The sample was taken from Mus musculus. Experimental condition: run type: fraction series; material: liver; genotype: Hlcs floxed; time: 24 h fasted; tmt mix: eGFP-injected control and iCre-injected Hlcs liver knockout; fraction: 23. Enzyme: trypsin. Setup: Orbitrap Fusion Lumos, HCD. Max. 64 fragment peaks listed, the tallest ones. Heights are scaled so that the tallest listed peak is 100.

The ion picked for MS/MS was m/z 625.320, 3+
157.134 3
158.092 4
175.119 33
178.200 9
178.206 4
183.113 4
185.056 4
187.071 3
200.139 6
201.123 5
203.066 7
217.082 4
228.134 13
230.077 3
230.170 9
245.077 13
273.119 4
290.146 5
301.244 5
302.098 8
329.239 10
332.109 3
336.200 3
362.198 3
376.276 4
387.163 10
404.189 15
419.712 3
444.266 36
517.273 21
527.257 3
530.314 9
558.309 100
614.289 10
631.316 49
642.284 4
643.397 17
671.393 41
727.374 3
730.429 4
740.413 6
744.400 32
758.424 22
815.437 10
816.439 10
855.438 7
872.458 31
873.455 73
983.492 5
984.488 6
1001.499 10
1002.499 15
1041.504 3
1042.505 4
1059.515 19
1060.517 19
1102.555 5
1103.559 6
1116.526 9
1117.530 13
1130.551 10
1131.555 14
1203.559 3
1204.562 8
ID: [TMT6plex]-VDNLSDEGALNINDR (confidence 0.99)
Formula: C74[13C]4H129N22[15N]O30; Theoretical neutral mass: 1872.9380 Da; Explained intensity: 93%; Protein's organism: Mus musculus
What each peak is: 158.092 = y1-NH3, 175.119 = y1, 183.113 = LS-H2O internal, 185.056 = SD-H2O internal, 187.071 = EG internal, 200.139 = NL-CO internal, 201.123 = LS internal, 203.066 = SD internal, 217.082 = DE-CO internal, 228.134 = NL internal, 230.077 = DN internal, 230.170 = whole tag, 245.077 = DE internal, 273.119 = y2-NH3, 290.146 = y2, 301.244 = a1, 302.098 = DEG internal, 329.239 = b1, 332.109 = SDE internal, 387.163 = y3-NH3, 404.189 = y3, 444.266 = b2, 517.273 = y4, 530.314 = a3, 558.309 = b3, 614.289 = y5-NH3, 631.316 = y5, 643.397 = a4, 671.393 = b4, 727.374 = y6-NH3, 730.429 = a5, 740.413 = b5-H2O, 744.400 = y6, 758.424 = b5, 815.437 = y7, 816.439 = y7+i, 855.438 = b6-H2O, 872.458 = y8, 873.455 = b6, 983.492 = y9-H2O, 984.488 = b7-H2O, 1001.499 = y9, 1002.499 = b7, 1041.504 = b8-H2O, 1042.505 = b8-H2O+i, 1059.515 = b8, 1060.517 = b8+i, 1102.555 = a9, 1103.559 = a9+i, 1116.526 = y10, 1130.551 = b9, 1131.555 = b9+i, 1203.559 = y11